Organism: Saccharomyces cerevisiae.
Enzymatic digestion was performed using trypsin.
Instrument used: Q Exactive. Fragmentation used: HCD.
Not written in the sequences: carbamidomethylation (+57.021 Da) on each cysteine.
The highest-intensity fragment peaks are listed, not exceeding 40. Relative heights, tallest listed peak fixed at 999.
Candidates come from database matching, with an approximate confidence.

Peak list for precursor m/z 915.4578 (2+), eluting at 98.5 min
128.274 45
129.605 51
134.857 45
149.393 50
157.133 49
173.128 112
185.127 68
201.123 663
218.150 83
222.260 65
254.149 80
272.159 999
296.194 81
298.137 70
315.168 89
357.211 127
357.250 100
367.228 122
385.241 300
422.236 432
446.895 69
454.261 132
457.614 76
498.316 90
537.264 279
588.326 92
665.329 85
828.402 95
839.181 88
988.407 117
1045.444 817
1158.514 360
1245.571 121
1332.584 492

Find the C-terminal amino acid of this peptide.
Lysine, i.e. K.

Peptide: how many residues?
Its length is 17 residues.

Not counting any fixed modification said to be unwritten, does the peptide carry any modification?
None to report.

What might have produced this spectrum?
* SLALLSSLGCYQDGFAK	high

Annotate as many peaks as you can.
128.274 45 n/a
129.605 51 n/a
134.857 45 n/a
149.393 50 n/a
157.133 49 int. LA-CO
173.128 112 a2
185.127 68 int. LA
201.123 663 b2
218.150 83 y2
222.260 65 n/a
254.149 80 b3-H2O
272.159 999 b3
296.194 81 n/a
298.137 70 n/a
315.168 89 n/a
357.211 127 n/a
357.250 100 a4
367.228 122 b4-H2O
385.241 300 b4
422.236 432 y4
446.895 69 n/a
454.261 132 n/a
457.614 76 n/a
498.316 90 n/a
537.264 279 y5
588.326 92 n/a
665.329 85 y6
828.402 95 y7
839.181 88 n/a
988.407 117 y8
1045.444 817 y9
1158.514 360 y10
1245.571 121 y11
1332.584 492 y12

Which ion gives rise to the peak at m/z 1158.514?
The ion observed at m/z 1158.514 is y10. It represents the last 10 residues (LGCYQDGFAK), charge 1+.

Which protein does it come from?
Chitin synthase 1 (CHS1, P08004), residues 509 to 525.

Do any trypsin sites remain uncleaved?
No site was missed.

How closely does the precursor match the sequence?
Theoretical m/z 915.4587; mass error -1.0 ppm.